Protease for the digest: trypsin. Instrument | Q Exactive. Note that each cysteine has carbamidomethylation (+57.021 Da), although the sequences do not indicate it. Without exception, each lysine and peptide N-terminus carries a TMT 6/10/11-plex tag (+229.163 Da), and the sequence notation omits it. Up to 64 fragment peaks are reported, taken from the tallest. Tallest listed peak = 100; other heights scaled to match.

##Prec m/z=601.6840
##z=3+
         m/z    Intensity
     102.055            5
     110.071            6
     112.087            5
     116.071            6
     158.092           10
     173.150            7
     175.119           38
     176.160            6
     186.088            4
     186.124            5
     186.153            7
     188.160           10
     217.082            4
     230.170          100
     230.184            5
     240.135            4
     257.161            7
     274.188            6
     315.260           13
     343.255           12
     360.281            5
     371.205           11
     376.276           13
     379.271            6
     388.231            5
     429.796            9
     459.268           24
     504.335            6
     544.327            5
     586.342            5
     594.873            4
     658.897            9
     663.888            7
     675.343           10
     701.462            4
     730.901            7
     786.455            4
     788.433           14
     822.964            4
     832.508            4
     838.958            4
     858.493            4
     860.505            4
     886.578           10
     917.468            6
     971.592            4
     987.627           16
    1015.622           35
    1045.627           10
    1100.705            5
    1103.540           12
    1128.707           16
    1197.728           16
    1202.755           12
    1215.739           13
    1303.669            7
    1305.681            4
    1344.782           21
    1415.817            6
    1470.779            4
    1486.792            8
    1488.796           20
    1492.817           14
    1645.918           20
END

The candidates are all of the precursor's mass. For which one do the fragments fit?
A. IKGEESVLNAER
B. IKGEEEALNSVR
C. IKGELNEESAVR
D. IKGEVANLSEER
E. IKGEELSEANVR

E

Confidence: 99%
Fragment annotation: 230.170 -> intact tag, 175.119 -> y(1), 1015.622 -> b(5), 459.268 -> y(4), 1344.782 -> b(8), 1197.728 -> b(7)-H2O, 1128.707 -> b(6), 987.627 -> a(5), 788.433 -> y(7), 315.260 -> a(1), 1215.739 -> b(7), 343.255 -> b(1), 1103.540 -> y(10), 371.205 -> y(3)-NH3, 886.578 -> b(4), 158.092 -> y(1)-NH3, 675.343 -> y(6), 730.901 -> y(11)^2+, 257.161 -> y(2)-NH3, 663.888 -> b(8)-H2O^2+, 274.188 -> y(2), 917.468 -> y(8), 379.271 -> b(3)^2+, 1415.817 -> b(9), 102.055 -> immonium E, 1100.705 -> a(6), 388.231 -> y(3), 544.327 -> int. KGE, 112.087 -> immonium R-NH3, 186.088 -> int. AN, 217.082 -> int. SE